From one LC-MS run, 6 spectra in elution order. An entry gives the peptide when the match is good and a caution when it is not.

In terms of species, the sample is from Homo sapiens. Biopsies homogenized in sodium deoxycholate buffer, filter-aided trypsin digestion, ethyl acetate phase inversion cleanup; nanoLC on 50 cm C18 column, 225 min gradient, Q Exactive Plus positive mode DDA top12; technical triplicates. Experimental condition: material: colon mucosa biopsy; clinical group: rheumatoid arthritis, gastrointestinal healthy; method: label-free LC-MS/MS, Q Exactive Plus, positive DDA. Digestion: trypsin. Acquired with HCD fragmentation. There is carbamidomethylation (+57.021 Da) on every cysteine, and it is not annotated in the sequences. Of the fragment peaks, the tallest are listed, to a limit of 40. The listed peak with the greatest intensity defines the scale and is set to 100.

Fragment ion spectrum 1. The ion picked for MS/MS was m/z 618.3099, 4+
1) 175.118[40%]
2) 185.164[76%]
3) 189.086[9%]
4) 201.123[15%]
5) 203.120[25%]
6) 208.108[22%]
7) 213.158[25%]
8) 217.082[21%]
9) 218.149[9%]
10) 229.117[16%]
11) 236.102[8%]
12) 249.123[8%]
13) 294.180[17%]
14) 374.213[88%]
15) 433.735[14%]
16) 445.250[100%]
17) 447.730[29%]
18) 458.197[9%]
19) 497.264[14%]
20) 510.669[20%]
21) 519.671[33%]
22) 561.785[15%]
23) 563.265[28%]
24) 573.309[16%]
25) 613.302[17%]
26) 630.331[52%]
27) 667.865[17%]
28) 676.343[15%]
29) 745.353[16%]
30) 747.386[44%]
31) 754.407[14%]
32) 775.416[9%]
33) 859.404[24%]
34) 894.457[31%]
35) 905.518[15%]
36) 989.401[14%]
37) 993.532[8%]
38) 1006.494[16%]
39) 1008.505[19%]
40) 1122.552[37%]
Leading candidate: LVPGRHDIAFVEFENDGQAGAAR via the M+1 peak (0.90)
Molecular formula: C108H165N33O34; Taxon: Homo sapiens; Residues the ladder does not order: L1-V2, P3-D7, I8-E12, F13-E14, G20-A22
Annotation: {"175.12": "y1", "185.16": "a2", "201.12": "int(DI-CO)", "213.16": "b2", "229.12": "int(DI)", "374.21": "y4", "445.25": "y5", "563.27": "int(PGRHD)", "573.31": "y6", "613.30": "y7-NH3", "630.33": "y7", "667.87": "b12++", "745.35": "y8", "775.42": "b7", "859.40": "y9"}

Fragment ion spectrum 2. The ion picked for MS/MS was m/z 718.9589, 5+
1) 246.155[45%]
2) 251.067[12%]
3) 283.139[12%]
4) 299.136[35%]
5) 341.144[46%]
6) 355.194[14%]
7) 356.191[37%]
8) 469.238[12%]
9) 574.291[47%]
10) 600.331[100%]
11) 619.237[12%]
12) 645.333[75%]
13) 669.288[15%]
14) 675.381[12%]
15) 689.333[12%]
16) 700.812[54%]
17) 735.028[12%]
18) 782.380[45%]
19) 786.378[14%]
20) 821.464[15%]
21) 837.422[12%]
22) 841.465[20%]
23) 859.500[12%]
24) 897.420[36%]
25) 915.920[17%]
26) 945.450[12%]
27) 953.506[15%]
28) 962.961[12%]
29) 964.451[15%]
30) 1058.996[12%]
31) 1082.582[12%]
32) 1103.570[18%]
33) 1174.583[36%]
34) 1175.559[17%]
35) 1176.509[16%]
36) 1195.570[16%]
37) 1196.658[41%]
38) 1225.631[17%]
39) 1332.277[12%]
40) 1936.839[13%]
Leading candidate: DLNKDGKLDKDEIRHWILPQDYDHAQAEAR via the M+1 peak (0.50) or DLN(deam)KDGKLDKDEIRHWILPQDYDHAQAEAR (0.10) or other (0.40)
Annotation for the first candidate: {"246.16": "y2", "341.14": "int(PQD)", "574.29": "y5", "619.24": "int(PQDYD)", "645.33": "y6", "700.81": "y12++", "782.38": "y7", "897.42": "y8", "1174.58": "y19++"}

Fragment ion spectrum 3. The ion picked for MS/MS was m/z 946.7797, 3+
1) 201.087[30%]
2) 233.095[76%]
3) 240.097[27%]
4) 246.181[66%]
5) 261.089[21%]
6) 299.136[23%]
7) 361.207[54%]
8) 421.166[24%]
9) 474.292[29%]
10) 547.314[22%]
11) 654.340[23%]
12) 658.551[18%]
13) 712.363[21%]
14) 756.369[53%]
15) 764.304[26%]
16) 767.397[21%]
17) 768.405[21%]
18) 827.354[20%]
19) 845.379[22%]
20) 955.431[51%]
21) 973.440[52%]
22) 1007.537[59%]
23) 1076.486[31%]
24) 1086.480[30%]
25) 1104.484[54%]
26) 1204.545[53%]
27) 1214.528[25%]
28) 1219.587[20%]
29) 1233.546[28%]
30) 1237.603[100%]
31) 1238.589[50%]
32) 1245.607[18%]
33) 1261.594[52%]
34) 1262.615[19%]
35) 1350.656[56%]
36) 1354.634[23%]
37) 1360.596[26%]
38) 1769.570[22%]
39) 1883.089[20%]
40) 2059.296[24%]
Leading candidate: EMAEIRDQMQQQLN(deam)DYEQLLDVK (0.98)
Molecular formula: C119H192N32O44S2; Taxon: Homo sapiens; Residues the ladder does not order: E1-M2, A3-D7, Q12-L13, N14-D15, Y16-L19, V22-K23
Annotation: {"201.09": "int(AE)", "233.10": "a2", "246.18": "y2", "261.09": "b2", "361.21": "y3", "474.29": "y4", "845.38": "b7", "955.43": "b8-H2O", "973.44": "b8", "1007.54": "y8", "1076.49": "a9", "1104.48": "b9", "1214.53": "b10-H2O", "1219.59": "y10-H2O", "1237.60": "y10", "1360.60": "b11"}

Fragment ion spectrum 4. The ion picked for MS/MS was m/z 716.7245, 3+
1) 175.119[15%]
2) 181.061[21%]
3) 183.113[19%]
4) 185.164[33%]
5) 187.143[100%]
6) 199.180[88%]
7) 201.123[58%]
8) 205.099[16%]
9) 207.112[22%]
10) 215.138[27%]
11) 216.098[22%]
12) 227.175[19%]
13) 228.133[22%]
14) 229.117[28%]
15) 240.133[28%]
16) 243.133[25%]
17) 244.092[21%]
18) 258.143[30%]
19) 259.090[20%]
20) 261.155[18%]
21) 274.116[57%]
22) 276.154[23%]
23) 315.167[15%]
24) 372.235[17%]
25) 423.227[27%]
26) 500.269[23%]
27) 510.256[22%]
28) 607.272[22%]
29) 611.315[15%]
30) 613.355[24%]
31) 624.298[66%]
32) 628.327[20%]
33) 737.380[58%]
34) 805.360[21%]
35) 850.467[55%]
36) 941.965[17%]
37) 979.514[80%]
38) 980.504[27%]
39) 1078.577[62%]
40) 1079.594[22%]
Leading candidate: LIKEELQSQVELLNSFEK via the M+1 peak (0.90)
Molecular formula: C96H159N23O32; Taxon: Homo sapiens; Residues the ladder does not order: K3-E5, L6-Q9, E17-K18
Annotation: {"199.18": "a2", "201.12": "int(VE-CO)", "215.14": "int(EL-CO)", "216.10": "int(QS)", "227.18": "b2", "228.13": "int(QV)", "229.12": "int(VE)", "243.13": "int(EL)", "258.14": "y2-H2O", "276.15": "y2", "315.17": "int(SQV)", "423.23": "y3", "500.27": "int(IKEE)", "510.26": "y4", "607.27": "y5-NH3", "613.36": "b5", "624.30": "y5", "737.38": "y6", "850.47": "y7", "979.51": "y8", "1078.58": "y9"}

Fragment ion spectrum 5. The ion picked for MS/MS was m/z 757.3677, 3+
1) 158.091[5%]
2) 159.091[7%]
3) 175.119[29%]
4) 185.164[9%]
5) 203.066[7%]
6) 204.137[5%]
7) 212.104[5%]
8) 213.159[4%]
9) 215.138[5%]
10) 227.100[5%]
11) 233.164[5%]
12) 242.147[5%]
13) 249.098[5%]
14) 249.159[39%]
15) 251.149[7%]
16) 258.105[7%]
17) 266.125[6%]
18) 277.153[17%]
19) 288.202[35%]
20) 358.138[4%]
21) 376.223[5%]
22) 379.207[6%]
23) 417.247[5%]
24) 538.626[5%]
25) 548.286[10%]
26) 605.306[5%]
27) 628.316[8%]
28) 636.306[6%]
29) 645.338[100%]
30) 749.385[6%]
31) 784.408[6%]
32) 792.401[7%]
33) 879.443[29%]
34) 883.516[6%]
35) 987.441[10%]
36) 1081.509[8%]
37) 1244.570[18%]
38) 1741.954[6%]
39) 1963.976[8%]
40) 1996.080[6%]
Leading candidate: YLEQLHQLYSDSFPMELR via the M+1 peak (0.90)
Molecular formula: C103H153N25O31S; Taxon: Homo sapiens; Residues the ladder does not order: Y1-L2, E3-H6, Q7-L8, S10-D11
Annotation: {"158.09": "y1-NH3", "175.12": "y1", "203.07": "int(SD)", "249.16": "a2", "251.15": "int(LH)", "266.13": "int(HQ)", "277.15": "b2", "288.20": "y2", "379.21": "int(QLH)", "417.25": "y3", "548.29": "y4", "628.32": "y5-NH3", "645.34": "y5", "784.41": "b6", "792.40": "y6", "879.44": "y7", "1081.51": "y9", "1244.57": "y10"}

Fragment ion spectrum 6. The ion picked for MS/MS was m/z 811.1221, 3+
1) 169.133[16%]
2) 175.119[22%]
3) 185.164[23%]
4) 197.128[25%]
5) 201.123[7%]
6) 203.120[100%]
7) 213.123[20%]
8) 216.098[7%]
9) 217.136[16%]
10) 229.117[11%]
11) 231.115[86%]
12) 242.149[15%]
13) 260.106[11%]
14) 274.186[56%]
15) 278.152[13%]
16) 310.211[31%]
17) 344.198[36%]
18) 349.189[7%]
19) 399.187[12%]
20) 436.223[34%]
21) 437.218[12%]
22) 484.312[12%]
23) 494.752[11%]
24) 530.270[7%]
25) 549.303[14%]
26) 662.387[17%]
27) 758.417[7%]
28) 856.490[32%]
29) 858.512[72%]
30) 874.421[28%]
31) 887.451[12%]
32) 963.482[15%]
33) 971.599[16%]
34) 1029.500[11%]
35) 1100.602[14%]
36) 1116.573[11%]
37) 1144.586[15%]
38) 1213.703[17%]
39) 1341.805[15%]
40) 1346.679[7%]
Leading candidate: VMLVNSMNTVKELLPVLISAMK via the M+1 peak (0.90)
Molecular formula: C108H192N26O30S3; Taxon: Homo sapiens; Residues the ladder does not order: V1-M2, V4-V10, P15-V16, M21-K22
Annotation: {"169.13": "int(PV-CO)", "197.13": "int(PV)", "201.12": "int(TV)", "203.12": "a2", "216.10": "int(NT)", "231.12": "b2", "278.15": "y2", "310.21": "int(LPV)", "344.20": "b3", "349.19": "y3", "436.22": "y4", "484.31": "int(KELL)", "549.30": "y5", "662.39": "y6", "858.51": "y8", "971.60": "y9", "1213.70": "y11", "1341.81": "y12", "1346.68": "b12"}